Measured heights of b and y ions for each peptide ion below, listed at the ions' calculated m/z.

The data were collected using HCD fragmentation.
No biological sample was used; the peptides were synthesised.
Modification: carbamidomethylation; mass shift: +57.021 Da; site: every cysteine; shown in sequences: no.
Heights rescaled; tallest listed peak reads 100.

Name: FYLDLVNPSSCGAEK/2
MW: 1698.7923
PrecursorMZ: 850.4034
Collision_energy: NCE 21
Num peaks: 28
147.113 3 y(1)
276.155 4 y(2)
311.139 23 b(2)
347.193 1 y(3)
404.214 3 y(4)
424.223 11 b(3)
539.250 21 b(4)
564.245 3 y(5)
581.282 1 y(11)^2
638.796 1 y(12)^2
651.277 4 y(6)
652.334 23 b(5)
695.338 18 y(13)^2
738.309 6 y(7)
751.403 37 b(6)
776.869 5 y(14)^2
835.361 82 y(8)
865.445 23 b(7)
949.404 100 y(9)
962.498 2 b(8)
1048.473 45 y(10)
1136.562 1 b(10)
1161.557 13 y(11)
1276.584 25 y(12)
1296.593 1 b(11)
1389.668 12 y(13)
1424.651 2 b(13)
1553.694 3 b(14)

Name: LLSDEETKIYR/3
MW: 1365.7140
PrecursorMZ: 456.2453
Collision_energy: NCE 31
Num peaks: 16
175.119 9 y(1)
227.175 10 b(2)
338.182 10 y(2)
340.708 3 y(5)^2
405.229 4 y(6)^2
451.266 12 y(3)
469.751 19 y(7)^2
527.264 17 y(8)^2
570.780 100 y(9)^2
579.361 7 y(4)
627.322 33 y(10)^2
680.409 12 y(5)
809.452 8 y(6)
938.494 6 y(7)
1053.521 3 y(8)
1140.553 1 y(9)

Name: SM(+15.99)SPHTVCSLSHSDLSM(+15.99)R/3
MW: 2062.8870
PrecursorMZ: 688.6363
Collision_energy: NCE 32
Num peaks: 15
175.119 26 y(1)
235.075 100 b(2)
322.107 21 b(3)
431.198 42 y(7)^2
474.714 14 y(8)^2
522.270 47 y(4)
654.787 22 y(11)^2
704.321 17 y(12)^2
724.329 87 y(6)
754.845 70 y(13)^2
823.375 24 y(14)^2
861.388 16 y(7)
871.901 70 y(15)^2
915.417 19 y(16)^2
948.420 46 y(8)

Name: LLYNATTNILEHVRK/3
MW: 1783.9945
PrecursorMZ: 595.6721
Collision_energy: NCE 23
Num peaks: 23
147.113 1 y(1)
227.175 21 b(2)
270.174 1 y(4)^2
303.214 1 y(2)
390.239 2 b(3)
391.238 1 y(6)^2
402.282 1 y(3)
504.282 1 b(4)
504.801 1 y(8)^2
539.341 1 y(4)
555.325 3 y(9)^2
575.319 1 b(5)
605.849 11 y(10)^2
641.367 12 y(11)^2
668.384 1 y(5)
676.366 1 b(6)
698.389 24 y(12)^2
779.920 100 y(13)^2
781.468 1 y(6)
819.952 1 b(14)^2
836.462 10 y(14)^2
891.457 1 b(8)
1109.643 1 y(9)

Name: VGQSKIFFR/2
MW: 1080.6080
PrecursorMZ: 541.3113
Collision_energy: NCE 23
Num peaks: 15
175.119 31 y(1)
285.156 15 b(3)
322.187 10 y(2)
372.188 10 b(4)
454.255 20 b(8)^2
463.266 33 y(7)^2
469.256 22 y(3)
491.777 100 y(8)^2
500.283 13 b(5)
582.340 53 y(4)
613.367 19 b(6)
710.435 19 y(5)
797.467 38 y(6)
907.504 13 b(8)
925.525 10 y(7)

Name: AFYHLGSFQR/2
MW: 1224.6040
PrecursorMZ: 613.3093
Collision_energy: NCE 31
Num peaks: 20
175.119 12 y(1)
219.113 17 b(2)
303.178 2 y(2)
382.176 2 b(3)
422.725 67 y(7)^2
450.246 4 y(3)
504.257 31 y(8)^2
519.235 23 b(4)
537.278 7 y(4)
577.791 9 y(9)^2
594.299 100 y(5)
632.319 13 b(5)
689.341 3 b(6)
707.383 90 y(6)
776.373 1 b(7)
844.442 45 y(7)
923.441 1 b(8)
1007.506 18 y(8)
1051.500 1 b(9)
1154.574 1 y(9)

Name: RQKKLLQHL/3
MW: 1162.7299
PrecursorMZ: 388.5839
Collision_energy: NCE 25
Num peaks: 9
132.102 47 y(1)
269.161 45 y(2)
271.182 74 b(4)^2
327.724 20 b(5)^2
384.266 32 b(6)^2
413.262 45 b(3)
510.303 54 y(4)
516.825 100 b(8)^2
623.388 39 y(5)

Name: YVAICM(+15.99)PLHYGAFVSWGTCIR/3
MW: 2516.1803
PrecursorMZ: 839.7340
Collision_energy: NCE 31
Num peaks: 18
175.119 40 y(1)
263.139 86 b(2)
334.176 61 b(3)
606.303 56 y(5)
777.370 31 y(13)^2
792.382 48 y(6)
879.414 100 y(7)
882.438 40 y(15)^2
956.450 10 b(16)^2
978.483 30 y(8)
1035.971 38 y(17)^2
1092.513 26 y(18)^2
1125.551 12 y(9)
1128.032 77 y(19)^2
1253.609 63 y(11)
1416.673 45 y(12)
1553.732 27 y(13)
1763.869 13 y(15)

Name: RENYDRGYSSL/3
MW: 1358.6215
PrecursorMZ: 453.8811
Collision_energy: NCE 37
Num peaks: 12
132.102 100 y(1)
219.134 22 y(2)
286.151 10 b(2)
400.194 28 b(3)
417.696 24 b(6)^2
446.207 32 b(7)^2
527.739 26 b(8)^2
563.257 23 b(4)
571.255 31 b(9)^2
614.771 14 b(10)^2
678.284 41 b(5)
1141.502 5 b(9)

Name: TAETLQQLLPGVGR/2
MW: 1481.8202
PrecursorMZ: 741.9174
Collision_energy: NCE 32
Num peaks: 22
173.092 14 b(2)
175.119 3 y(1)
232.140 13 y(2)
302.135 10 b(3)
331.209 1 y(3)
388.230 5 y(4)
403.182 9 b(4)
484.288 1 y(9)^2
485.283 100 y(5)
516.266 5 b(5)
540.830 1 y(10)^2
598.367 28 y(6)
644.325 3 b(6)
711.451 24 y(7)
772.384 3 b(7)
839.510 26 y(8)
885.468 4 b(8)
967.568 31 y(9)
998.552 1 b(9)
1080.652 10 y(10)
1181.700 8 y(11)
1310.743 3 y(12)

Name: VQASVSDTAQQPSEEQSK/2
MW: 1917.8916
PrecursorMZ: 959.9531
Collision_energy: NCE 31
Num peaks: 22
147.113 5 y(1)
228.134 59 b(2)
234.145 10 y(2)
299.171 20 b(3)
362.203 5 y(3)
386.203 15 b(4)
485.272 3 b(5)
491.246 9 y(4)
620.289 4 y(5)
687.331 3 b(7)
707.321 6 y(6)
804.373 100 y(7)
932.432 14 y(8)
1060.491 8 y(9)
1115.533 4 b(11)
1131.528 13 y(10)
1232.575 12 y(11)
1347.602 11 y(12)
1434.634 34 y(13)
1533.703 6 y(14)
1620.735 8 y(15)
1691.772 11 y(16)

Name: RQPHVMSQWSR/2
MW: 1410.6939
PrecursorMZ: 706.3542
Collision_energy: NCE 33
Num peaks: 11
175.119 100 y(1)
285.167 42 b(2)
564.274 31 y(9)^2
619.298 42 b(10)^2
663.321 17 y(5)
794.361 29 y(6)
893.430 25 y(7)
964.478 21 b(8)
1127.542 85 y(9)
1237.589 20 b(10)
1255.600 51 y(10)